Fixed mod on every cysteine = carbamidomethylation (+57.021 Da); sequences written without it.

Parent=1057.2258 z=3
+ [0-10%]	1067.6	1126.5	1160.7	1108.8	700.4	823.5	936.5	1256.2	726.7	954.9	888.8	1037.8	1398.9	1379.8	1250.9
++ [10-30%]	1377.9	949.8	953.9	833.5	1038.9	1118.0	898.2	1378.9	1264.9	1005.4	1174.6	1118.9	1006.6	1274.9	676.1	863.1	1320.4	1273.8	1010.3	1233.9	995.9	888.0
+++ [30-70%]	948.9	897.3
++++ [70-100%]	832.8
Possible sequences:
* (carb)-FLEVQYLTGGLIEPDTPGRVPLDEALQR (40%)
* something unlisted (60%)
Measured neutral mass: 3168.656 Da
Assignments:
676.1 → y12++
726.7 → y13++
832.8 → y15++
897.3 → y16++
953.9 → y17++
1010.3 → y18++
1038.9 → y19++
1118.0 → y21++
1174.6 → y22++
936.5 → b7
1037.8 → b8
1108.8 → y21-H2O++
823.5 → b6 or y15-H2O++
1377.9 → b25++ or b12

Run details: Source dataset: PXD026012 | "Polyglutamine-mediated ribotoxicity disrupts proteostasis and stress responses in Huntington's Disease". Species in the dataset: Homo sapiens and Mus musculus. The sample: method: CID, ion trap MS/MS peak list (MaxQuant). The digesting enzyme was trypsin. Fragment m/z values are accurate only to about 0.5.